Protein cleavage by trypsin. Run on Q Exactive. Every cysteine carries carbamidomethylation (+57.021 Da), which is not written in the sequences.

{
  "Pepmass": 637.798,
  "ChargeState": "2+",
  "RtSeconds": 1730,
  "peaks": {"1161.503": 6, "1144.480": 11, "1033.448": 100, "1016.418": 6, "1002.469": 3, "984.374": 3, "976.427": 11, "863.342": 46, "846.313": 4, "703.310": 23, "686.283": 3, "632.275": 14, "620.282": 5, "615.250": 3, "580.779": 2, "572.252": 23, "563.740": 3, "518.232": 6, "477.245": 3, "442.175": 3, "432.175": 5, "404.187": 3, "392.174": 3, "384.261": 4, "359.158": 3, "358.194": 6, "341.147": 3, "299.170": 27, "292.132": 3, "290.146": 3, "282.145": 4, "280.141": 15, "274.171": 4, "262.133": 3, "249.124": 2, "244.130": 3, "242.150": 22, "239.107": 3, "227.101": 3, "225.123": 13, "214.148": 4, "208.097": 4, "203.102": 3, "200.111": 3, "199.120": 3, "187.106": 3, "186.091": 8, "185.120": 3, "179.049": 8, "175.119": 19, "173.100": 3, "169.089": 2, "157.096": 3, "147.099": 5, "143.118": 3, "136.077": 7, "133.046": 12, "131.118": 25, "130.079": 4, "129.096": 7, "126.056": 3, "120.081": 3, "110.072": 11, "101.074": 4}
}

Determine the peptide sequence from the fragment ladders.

A neutral mass of 1273.581 Da follows from the precursor at m/z 637.798 with charge 2+.

y ions in order from the C-terminus, measured from water plus a proton (19.018):
y1 175.119: +156.101 = R
y2 290.146: +115.027 = D
y3 404.187: +114.041 = N
y4 518.232: +114.045 = N
y5 632.275: +114.043 = N
y6 703.310: +71.035 = A
y7 863.342: +160.032 = C(+57.02)
y8 976.427: +113.085 = L/I
y9 1033.448: +57.021 = G
y10 1161.503: +128.055 = Q
From the final y ion to the whole peptide (MH+): 113.09 = L/I

b ions read from the N-terminal end; the starting point is a proton (1.007):
b2 242.150: +241.143 = perhaps L/I + Q (order unknown)
b3 299.170: +57.020 = G

Matched peptide: IQGLCANNNDR. Calculated mass: 1273.583 Da. Note that the steps do not separate L from I.

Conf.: 99%
What each peak is: 175.119 (y1), 225.123 (b2-NH3), 242.150 (b2), 282.145 (b3-NH3), 290.146 (y2), 299.170 (b3), 404.187 (y3), 432.175 (y7++), 518.232 (y4), 572.252 (y10-H2O++), 615.250 (y5-NH3), 632.275 (y5), 686.283 (y6-NH3), 703.310 (y6), 846.313 (y7-NH3), 863.342 (y7), 976.427 (y8), 1016.418 (y9-NH3), 1033.448 (y9), 1144.480 (y10-NH3), 1161.503 (y10)